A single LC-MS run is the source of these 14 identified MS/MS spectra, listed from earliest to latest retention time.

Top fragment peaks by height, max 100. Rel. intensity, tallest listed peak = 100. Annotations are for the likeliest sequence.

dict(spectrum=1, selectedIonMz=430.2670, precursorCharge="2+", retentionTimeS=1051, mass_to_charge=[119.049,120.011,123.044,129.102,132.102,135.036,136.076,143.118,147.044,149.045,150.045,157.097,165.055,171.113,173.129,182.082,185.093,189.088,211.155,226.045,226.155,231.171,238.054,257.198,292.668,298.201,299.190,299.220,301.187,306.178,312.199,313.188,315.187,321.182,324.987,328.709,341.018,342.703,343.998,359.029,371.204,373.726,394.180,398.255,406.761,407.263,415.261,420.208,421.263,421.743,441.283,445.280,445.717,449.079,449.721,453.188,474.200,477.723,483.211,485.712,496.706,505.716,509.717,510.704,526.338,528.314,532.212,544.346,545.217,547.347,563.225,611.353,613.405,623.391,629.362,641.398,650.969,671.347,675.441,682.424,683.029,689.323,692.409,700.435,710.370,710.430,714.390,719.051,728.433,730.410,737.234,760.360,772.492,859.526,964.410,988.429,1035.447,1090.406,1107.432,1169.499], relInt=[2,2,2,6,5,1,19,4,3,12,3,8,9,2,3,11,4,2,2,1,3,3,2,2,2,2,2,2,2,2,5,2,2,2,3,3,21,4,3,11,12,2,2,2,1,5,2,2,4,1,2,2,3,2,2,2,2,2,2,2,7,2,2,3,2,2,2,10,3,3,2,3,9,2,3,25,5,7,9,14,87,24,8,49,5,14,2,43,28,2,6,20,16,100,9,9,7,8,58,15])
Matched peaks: 859.526 -> parent | 700.435 -> a7 | 728.433 -> b7 | 772.492 -> y7 | 675.441 -> y6 | 157.097 -> a2 | 132.102 -> y1 | 185.093 -> b2 | 421.263 -> parent-18^2 | 547.347 -> y5 | 629.362 -> b6 | 231.171 -> y2 | 611.353 -> b6-18 | 528.314 -> b5 | 313.188 -> b3 | 306.178 -> b6-18^2 | 441.283 -> b4 | 315.187 -> b6^2
Peptide matches:
- SPKKSTVL	very likely
Mods: none | Formula: C38H70N10O12 | Calculated mass: 858.5175 Da | Mass error: +2.3 ppm | Backbone bonds with an ion: 7 of 7 | Taxon: Homo sapiens | Residues the ladder does not order: none

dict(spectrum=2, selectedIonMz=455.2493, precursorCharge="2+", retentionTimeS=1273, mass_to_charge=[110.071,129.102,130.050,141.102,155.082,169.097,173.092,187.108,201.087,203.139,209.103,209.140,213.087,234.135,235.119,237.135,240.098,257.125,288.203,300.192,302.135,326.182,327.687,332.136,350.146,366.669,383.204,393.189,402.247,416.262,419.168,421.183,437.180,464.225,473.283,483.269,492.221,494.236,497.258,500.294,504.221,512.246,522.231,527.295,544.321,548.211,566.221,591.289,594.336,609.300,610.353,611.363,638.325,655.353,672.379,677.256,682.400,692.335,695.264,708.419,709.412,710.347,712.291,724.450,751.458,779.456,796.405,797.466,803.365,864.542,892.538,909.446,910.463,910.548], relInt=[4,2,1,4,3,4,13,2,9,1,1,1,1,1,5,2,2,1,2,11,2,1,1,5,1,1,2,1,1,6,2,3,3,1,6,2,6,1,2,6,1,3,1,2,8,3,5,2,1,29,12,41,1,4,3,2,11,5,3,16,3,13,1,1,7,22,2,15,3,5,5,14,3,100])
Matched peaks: 173.092 -> a2 | 201.087 -> b2 | 473.283 -> y4 | 110.071 -> imm H | 709.412 -> y6 | 288.203 -> y2 | 402.247 -> y3
Peptide matches:
- AEVHANRL	very likely
Mods: none | Formula: C38H64N14O12 | Calculated mass: 908.4828 Da | Mass error: +1.4 ppm | Backbone bonds with an ion: 4 of 7 | Taxon: Homo sapiens | Residues the ladder does not order: A1-E2, V3-H4, R7-L8
Likely also present: HPDSEEQQQRL (3+, m/z 456.22): 235.119 -> b2 | 350.146 -> b3 | 416.262 -> y3 | 437.180 -> b4 | 544.321 -> y4 | 566.221 -> b5 | 672.379 -> y5 | 695.264 -> b6

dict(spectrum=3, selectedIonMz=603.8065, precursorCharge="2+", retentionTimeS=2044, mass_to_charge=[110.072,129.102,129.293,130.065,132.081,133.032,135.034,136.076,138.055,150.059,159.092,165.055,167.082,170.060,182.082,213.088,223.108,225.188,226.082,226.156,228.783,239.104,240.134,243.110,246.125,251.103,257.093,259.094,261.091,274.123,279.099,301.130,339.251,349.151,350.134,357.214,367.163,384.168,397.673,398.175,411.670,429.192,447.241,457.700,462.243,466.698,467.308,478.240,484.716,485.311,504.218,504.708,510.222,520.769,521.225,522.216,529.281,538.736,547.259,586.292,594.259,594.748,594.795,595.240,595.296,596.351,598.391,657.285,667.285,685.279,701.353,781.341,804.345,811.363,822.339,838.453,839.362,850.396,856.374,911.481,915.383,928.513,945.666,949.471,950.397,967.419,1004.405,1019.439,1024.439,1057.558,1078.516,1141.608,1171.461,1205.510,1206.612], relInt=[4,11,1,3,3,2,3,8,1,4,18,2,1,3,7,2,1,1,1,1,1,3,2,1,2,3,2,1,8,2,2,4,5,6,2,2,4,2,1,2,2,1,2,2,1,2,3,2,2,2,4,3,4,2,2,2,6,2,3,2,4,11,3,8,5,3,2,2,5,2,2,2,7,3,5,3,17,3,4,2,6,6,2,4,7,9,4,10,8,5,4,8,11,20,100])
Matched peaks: 1206.612 -> parent | 261.091 -> y2-18 | 529.281 -> b9^2 | 928.513 -> b8 | 1057.558 -> b9 | 595.296 -> parent-17^2 | 1078.516 -> y9 | 949.471 -> y8 | 150.059 -> y1 | 594.795 -> parent-18^2 | 850.396 -> y7 | 520.769 -> b9-17^2 | 240.134 -> b2-18 | 279.099 -> y2 | 598.391 -> b5 | 485.311 -> b4 | 357.214 -> b3 | 911.481 -> b8-17
Peptide matches:
- KEVKLNSEEM	very likely
Mods: none | Formula: C50H87N13O19S | Calculated mass: 1205.5962 Da | Mass error: +1.9 ppm | Backbone bonds with an ion: 7 of 9 | Taxon: Homo sapiens | Residues the ladder does not order: N6-E8
Likely also present: WSQHYHQGY (2+, m/z 603.26): 182.082 -> y1 | 239.104 -> y2 | 367.163 -> y3 | 504.218 -> y4 | 667.285 -> y5 | 804.345 -> y6 | 839.362 -> b6 | 967.419 -> b7 | 1019.439 -> y8 | 1024.439 -> b8

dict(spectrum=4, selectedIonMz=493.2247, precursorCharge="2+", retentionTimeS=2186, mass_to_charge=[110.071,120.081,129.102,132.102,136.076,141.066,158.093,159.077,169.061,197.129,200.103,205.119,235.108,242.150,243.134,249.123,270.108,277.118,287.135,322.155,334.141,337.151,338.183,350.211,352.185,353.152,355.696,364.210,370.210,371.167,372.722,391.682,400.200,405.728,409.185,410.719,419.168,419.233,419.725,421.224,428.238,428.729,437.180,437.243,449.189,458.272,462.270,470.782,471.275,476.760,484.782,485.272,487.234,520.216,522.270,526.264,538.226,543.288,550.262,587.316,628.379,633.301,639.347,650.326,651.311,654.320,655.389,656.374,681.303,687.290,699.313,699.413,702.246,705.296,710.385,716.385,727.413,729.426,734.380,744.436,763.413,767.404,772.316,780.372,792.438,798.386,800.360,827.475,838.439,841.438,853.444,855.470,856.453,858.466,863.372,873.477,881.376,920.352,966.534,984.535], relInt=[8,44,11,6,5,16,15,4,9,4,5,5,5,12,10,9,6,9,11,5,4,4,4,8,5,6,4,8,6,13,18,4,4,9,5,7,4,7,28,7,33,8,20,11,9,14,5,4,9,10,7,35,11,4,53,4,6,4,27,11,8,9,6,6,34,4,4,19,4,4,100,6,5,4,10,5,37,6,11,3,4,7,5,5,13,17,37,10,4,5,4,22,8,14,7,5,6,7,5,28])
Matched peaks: 699.313 -> y6 | 800.360 -> y7 | 158.093 -> a2 | 487.234 -> y4 | 287.135 -> b3 | 169.061 -> b2-17 | 110.071 -> imm H | 270.108 -> b3-17 | 353.152 -> b7-18^2 | 681.303 -> y6-18 | 400.200 -> y3 | 391.682 -> y7-18^2 | 705.296 -> b7-18
Peptide matches:
- NATPDSHIM	near certain
Mods: none | Formula: C40H64N12O15S | Calculated mass: 984.4335 Da | Mass error: +1.4 ppm | Backbone bonds with an ion: 4 of 8 | Taxon: Homo sapiens | Residues the ladder does not order: N1-A2, P4-D5, H7-M9

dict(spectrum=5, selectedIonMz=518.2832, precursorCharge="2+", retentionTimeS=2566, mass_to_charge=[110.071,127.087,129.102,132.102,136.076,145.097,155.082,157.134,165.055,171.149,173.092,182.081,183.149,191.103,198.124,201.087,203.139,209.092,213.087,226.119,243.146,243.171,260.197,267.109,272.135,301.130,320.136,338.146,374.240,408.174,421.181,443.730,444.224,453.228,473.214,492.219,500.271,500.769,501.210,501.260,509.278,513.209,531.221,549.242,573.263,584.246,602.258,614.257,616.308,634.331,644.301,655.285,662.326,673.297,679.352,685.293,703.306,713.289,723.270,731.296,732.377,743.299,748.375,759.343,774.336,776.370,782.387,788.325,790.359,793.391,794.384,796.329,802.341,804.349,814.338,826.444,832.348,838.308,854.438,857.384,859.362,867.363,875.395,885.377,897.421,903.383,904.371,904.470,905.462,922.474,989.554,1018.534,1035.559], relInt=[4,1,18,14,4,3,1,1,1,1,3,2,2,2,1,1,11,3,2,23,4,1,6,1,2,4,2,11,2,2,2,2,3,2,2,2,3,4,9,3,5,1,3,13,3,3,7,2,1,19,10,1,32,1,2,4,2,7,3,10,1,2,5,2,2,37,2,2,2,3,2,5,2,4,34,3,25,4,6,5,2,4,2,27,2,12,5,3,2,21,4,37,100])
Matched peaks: 1035.559 -> parent | 776.370 -> b7 | 662.326 -> b6 | 634.331 -> a6 | 132.102 -> y1 | 549.242 -> b5 | 260.197 -> y2 | 748.375 -> a7 | 509.278 -> parent-18^2 | 136.076 -> imm Y | 444.224 -> b8-17^2 | 904.470 -> b8 | 443.730 -> b8-18^2 | 492.219 -> b4 | 272.135 -> b2 | 759.343 -> b7-17 | 374.240 -> y3 | 243.171 -> y2-17
Peptide matches:
- RDYGGINKL	near certain
Mods: none | Formula: C45H74N14O14 | Calculated mass: 1034.5509 Da | Mass error: +0.9 ppm | Backbone bonds with an ion: 6 of 8 | Taxon: Homo sapiens | Residues the ladder does not order: R1-D2, Y3-G4

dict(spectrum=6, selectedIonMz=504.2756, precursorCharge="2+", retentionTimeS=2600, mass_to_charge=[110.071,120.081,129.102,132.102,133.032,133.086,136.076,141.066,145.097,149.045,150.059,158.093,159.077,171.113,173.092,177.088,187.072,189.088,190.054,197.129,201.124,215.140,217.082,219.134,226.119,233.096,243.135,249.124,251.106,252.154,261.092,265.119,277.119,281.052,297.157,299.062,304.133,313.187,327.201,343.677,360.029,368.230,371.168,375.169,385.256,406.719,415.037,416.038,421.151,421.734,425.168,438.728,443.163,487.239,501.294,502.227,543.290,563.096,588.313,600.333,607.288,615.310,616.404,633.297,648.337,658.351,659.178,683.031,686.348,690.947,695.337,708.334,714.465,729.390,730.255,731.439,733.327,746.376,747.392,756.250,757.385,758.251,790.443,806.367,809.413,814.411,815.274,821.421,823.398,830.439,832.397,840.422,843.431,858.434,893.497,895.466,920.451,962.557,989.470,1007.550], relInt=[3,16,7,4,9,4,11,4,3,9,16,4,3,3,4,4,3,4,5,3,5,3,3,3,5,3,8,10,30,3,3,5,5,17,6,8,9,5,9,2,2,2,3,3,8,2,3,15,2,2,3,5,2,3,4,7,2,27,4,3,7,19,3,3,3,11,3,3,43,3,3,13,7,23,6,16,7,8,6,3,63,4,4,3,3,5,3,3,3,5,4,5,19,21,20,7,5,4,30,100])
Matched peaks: 729.390 -> b6-18 | 858.434 -> b7-18 | 120.081 -> imm F | 249.124 -> a2 | 243.135 -> y2-18 | 502.227 -> b4-18 | 438.728 -> b7^2 | 277.119 -> b2 | 132.102 -> y1 | 616.404 -> y5 | 648.337 -> b5 | 421.734 -> y7-18^2
Peptide matches:
- FEDKKVEL	near certain
Mods: none | Formula: C46H74N10O15 | Calculated mass: 1006.5335 Da | Mass error: +3.1 ppm | Backbone bonds with an ion: 4 of 7 | Taxon: Homo sapiens | Residues the ladder does not order: F1-E2, V6-E7

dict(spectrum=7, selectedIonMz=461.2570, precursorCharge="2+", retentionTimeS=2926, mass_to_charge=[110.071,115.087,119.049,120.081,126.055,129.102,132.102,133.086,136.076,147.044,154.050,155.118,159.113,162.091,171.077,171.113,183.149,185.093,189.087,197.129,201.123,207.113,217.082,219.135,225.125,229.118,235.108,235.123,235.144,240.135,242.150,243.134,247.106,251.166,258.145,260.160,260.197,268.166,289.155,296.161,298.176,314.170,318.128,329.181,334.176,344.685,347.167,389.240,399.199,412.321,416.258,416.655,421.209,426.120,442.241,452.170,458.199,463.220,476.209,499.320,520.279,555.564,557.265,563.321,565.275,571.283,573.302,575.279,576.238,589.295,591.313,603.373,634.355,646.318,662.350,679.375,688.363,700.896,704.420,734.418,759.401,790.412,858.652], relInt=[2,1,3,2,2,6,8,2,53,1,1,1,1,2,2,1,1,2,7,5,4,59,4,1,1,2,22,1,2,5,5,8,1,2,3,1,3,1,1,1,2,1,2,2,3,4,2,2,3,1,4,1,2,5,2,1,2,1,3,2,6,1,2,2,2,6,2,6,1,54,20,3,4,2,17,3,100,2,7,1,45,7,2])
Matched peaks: 136.076 -> imm Y | 591.313 -> b5 | 662.350 -> b6 | 243.134 -> y2-17 | 132.102 -> y1 | 790.412 -> b7 | 520.279 -> b4 | 240.135 -> b2-18 | 242.150 -> y2-18 | 634.355 -> a6 | 334.176 -> YVA internal | 258.145 -> b2 | 421.209 -> b3 | 563.321 -> a5 | 573.302 -> b5-18 | 260.160 -> y2 | 314.170 -> y3-17 | 463.220 -> EYVA internal | 296.161 -> b5^2
Peptide matches:
- KEYVAAQL	near certain
Mods: none | Formula: C42H68N10O13 | Calculated mass: 920.4967 Da | Mass error: +2.9 ppm | Backbone bonds with an ion: 6 of 7 | Taxon: Homo sapiens | Residues the ladder does not order: K1-E2

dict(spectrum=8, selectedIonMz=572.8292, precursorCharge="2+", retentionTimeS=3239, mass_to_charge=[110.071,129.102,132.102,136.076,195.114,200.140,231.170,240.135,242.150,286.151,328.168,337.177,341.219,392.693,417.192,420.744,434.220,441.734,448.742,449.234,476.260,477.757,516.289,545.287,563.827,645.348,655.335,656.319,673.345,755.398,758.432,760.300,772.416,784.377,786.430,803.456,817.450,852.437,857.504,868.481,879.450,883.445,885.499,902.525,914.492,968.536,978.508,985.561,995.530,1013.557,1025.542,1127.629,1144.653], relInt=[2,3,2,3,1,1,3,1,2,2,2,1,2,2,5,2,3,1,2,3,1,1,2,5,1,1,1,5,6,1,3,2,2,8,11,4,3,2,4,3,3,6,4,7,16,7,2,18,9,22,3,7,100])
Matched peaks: 1144.653 -> parent | 1013.557 -> b8 | 985.561 -> a8 | 914.492 -> b7 | 786.430 -> b6 | 673.345 -> b5 | 417.192 -> b3 | 656.319 -> b5-17 | 545.287 -> b4 | 449.234 -> b7-17^2 | 758.432 -> a6 | 231.170 -> y2 | 448.742 -> b7-18^2 | 341.219 -> y3-18 | 286.151 -> b2 | 132.102 -> y1 | 328.168 -> b5-18^2 | 655.335 -> b5-18 | 645.348 -> a5 | 337.177 -> b5^2 | 563.827 -> parent-18^2
Peptide matches:
- REMKQLQVL	near certain
Mods: none | Formula: C49H89N15O14S | Calculated mass: 1143.6434 Da | Mass error: +0.4 ppm | Backbone bonds with an ion: 7 of 8 | Taxon: Homo sapiens | Residues the ladder does not order: R1-E2

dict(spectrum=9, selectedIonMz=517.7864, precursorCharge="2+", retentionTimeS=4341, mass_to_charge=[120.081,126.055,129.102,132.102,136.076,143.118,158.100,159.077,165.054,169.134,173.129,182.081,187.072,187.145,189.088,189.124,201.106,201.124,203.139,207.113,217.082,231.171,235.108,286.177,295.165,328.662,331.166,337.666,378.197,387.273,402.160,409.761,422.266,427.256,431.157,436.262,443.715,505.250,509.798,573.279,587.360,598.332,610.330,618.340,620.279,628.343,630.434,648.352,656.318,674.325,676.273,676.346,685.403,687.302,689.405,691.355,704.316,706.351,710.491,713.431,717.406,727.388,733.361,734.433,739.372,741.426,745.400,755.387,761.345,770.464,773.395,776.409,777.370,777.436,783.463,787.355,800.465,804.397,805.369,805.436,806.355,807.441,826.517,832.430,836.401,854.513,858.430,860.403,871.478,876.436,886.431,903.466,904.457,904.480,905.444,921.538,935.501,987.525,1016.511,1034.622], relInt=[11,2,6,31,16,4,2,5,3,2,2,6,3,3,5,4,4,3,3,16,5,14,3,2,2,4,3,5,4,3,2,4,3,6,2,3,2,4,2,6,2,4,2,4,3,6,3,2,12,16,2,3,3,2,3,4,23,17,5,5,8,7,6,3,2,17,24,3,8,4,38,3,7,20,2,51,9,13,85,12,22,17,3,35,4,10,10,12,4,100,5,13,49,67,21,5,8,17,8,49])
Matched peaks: 832.430 -> b7 | 132.102 -> y1 | 136.076 -> imm Y | 207.113 -> a2 | 903.466 -> b8 | 800.465 -> y7 | 717.406 -> b6 | 886.431 -> b8-17 | 618.340 -> b5 | 505.250 -> b4 | 203.139 -> y2 | 235.108 -> b2
Peptide matches:
- AYNRIVDAL	very likely
Mods: none | Formula: C46H75N13O14 | Calculated mass: 1033.5556 Da | Mass error: +2.5 ppm | Backbone bonds with an ion: 6 of 8 | Taxon: Homo sapiens | Residues the ladder does not order: A1-Y2, N3-R4

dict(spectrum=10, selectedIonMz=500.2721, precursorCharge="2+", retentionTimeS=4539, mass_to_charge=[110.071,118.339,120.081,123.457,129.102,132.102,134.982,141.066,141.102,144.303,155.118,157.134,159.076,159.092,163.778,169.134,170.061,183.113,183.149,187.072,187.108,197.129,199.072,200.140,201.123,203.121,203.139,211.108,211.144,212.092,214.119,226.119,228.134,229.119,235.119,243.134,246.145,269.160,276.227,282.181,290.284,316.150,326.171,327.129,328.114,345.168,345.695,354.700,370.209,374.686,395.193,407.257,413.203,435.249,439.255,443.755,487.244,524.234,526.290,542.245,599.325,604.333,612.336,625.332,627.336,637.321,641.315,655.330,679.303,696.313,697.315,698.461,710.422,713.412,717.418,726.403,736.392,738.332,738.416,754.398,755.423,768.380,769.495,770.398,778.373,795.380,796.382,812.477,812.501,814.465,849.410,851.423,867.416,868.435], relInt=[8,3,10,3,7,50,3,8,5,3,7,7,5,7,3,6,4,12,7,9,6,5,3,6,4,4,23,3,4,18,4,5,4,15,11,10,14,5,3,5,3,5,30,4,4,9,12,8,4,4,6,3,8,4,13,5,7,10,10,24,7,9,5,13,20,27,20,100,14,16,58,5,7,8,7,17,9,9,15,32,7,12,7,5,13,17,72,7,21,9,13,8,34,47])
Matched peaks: 655.330 -> b6 | 132.102 -> y1 | 868.435 -> b8 | 754.398 -> b7 | 326.171 -> PVE internal | 637.321 -> b6-18 | 542.245 -> PVESE internal | 627.336 -> a6 | 641.315 -> PVESEV internal | 726.403 -> a7 | 229.119 -> y2-17 | 246.145 -> y2 | 439.255 -> b4 | 526.290 -> b5 | 736.392 -> b7-18 | 851.423 -> b8-17 | 413.203 -> PVES internal | 183.149 -> a2 | 316.150 -> VES internal | 211.144 -> b2 | 228.134 -> y2-18
Peptide matches:
- IPVESEVNL	near certain
Mods: none | Formula: C44H74N10O16 | Calculated mass: 998.5284 Da | Mass error: +1.2 ppm | Backbone bonds with an ion: 6 of 8 | Taxon: Homo sapiens | Residues the ladder does not order: I1-P2, V3-E4

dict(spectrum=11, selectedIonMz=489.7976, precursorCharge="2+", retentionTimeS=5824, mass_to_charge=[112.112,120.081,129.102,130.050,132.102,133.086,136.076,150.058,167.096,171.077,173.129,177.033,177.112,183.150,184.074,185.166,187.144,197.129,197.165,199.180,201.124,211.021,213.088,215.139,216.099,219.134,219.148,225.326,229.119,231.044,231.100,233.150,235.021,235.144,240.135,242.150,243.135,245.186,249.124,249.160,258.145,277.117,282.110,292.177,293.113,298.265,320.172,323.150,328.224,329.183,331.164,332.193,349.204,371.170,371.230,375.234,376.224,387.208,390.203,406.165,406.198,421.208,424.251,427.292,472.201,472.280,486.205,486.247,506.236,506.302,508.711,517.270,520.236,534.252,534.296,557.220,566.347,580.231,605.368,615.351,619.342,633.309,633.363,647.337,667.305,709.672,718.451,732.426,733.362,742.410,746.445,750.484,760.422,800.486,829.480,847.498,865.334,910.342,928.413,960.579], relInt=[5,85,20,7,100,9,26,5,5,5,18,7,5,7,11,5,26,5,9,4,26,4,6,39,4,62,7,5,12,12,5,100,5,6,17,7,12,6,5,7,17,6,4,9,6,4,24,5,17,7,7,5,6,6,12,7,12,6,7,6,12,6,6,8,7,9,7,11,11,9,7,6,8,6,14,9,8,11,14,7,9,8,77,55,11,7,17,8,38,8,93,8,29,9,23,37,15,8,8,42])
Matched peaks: 233.150 -> y2 | 132.102 -> y1 | 746.445 -> b6 | 633.363 -> b5 | 215.139 -> y2-18 | 847.498 -> b7 | 136.076 -> imm Y | 829.480 -> b7-18 | 240.135 -> b2-18 | 718.451 -> a6 | 258.145 -> b2 | 328.224 -> y3-18 | 605.368 -> a5 | 534.296 -> b4 | 406.198 -> EYL internal | 376.224 -> YLV internal | 506.302 -> a4 | 427.292 -> y4-18 | 615.351 -> b5-18 | 424.251 -> b7^2 | 421.208 -> b3 | 517.270 -> b4-17
Peptide matches:
- KEYLVLTL	near certain
Mods: none | Formula: C47H79N9O13 | Calculated mass: 977.5797 Da | Mass error: +0.9 ppm | Backbone bonds with an ion: 6 of 7 | Taxon: Homo sapiens | Residues the ladder does not order: K1-E2

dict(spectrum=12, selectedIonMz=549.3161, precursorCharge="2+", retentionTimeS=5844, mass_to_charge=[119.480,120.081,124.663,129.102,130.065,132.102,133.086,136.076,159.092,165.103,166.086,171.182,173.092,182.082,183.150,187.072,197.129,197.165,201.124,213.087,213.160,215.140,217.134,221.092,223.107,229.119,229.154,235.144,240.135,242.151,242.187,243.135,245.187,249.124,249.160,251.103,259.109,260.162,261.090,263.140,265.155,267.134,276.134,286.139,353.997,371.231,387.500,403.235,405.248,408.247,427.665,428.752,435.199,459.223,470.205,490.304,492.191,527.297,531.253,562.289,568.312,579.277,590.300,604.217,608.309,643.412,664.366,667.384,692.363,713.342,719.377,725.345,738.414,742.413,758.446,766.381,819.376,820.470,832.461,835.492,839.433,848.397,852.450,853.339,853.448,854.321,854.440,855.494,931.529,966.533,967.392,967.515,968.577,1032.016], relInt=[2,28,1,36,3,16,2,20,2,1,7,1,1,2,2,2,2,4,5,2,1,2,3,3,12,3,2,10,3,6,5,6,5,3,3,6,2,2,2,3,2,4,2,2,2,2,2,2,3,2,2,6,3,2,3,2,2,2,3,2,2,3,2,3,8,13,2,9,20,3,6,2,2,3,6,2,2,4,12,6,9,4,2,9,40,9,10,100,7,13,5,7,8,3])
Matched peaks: 853.448 -> b7 | 136.076 -> imm Y | 132.102 -> y1 | 966.533 -> b8 | 667.384 -> b5 | 245.187 -> y2 | 405.248 -> b3 | 568.312 -> b4 | 738.414 -> b6
Peptide matches:
- KYIYVADIL	near certain
Mods: none | Formula: C54H84N10O14 | Calculated mass: 1096.6168 Da | Mass error: +0.7 ppm | Backbone bonds with an ion: 6 of 8 | Taxon: Homo sapiens | Residues the ladder does not order: K1-I3

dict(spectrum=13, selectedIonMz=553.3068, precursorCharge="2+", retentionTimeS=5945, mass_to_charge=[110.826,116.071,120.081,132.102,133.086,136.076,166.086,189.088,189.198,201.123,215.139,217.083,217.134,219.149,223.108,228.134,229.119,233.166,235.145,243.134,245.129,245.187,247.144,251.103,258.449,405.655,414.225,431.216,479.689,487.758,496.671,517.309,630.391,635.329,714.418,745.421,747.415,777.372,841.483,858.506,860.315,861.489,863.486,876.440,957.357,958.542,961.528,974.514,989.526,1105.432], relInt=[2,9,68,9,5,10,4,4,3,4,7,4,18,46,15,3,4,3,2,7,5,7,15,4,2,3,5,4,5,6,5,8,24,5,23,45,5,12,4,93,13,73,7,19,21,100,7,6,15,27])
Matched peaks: 958.542 -> y8 | 861.489 -> y7 | 120.081 -> imm F | 714.418 -> y6 | 217.134 -> a2 | 132.102 -> y1 | 215.139 -> EL-28 internal | 245.187 -> y2 | 243.134 -> EL internal | 974.514 -> b8 | 487.758 -> b8^2 | 245.129 -> b2 | 635.329 -> b5 | 431.216 -> b7^2
Peptide matches:
- FPFSRPELL	near certain
Mods: none | Formula: C54H80N12O13 | Calculated mass: 1104.5968 Da | Mass error: +2.0 ppm | Backbone bonds with an ion: 6 of 8 | Taxon: Homo sapiens | Residues the ladder does not order: S4-R5, P6-E7

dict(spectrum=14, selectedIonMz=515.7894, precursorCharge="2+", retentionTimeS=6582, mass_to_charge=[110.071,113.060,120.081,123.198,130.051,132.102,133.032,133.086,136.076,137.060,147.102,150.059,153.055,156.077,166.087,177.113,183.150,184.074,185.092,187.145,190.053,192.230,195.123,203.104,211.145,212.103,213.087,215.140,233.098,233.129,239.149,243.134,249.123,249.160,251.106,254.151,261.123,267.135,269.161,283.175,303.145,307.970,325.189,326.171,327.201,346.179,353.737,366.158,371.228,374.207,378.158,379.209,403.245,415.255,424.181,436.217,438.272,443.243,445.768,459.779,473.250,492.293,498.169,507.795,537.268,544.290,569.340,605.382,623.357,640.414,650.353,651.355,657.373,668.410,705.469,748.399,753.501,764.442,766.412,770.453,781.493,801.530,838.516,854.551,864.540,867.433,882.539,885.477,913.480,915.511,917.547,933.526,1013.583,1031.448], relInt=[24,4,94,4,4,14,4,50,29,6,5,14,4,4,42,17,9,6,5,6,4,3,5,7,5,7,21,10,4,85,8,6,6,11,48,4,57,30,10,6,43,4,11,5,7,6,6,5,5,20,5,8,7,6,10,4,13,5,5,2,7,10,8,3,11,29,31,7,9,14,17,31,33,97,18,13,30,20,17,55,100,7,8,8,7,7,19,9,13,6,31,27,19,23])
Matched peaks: 120.081 -> imm F | 233.129 -> a2 | 261.123 -> b2 | 770.453 -> y7 | 303.145 -> y2 | 166.087 -> y1 | 657.373 -> y6 | 136.076 -> imm Y | 544.290 -> y5 | 933.526 -> y8 | 110.071 -> imm H | 374.207 -> b3 | 379.209 -> AGLH internal | 473.250 -> y4
Peptide matches:
- PYIIAGLHF	near certain
Mods: none | Formula: C52H75N11O11 | Calculated mass: 1029.5648 Da | Mass error: -0.5 ppm | Backbone bonds with an ion: 7 of 8 | Taxon: Homo sapiens | Residues the ladder does not order: G6-L7

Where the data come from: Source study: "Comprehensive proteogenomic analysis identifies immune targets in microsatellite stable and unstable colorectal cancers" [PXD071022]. This sample is of Homo sapiens origin. There was no protease digestion in this experiment. Instrument used: Orbitrap Ascend.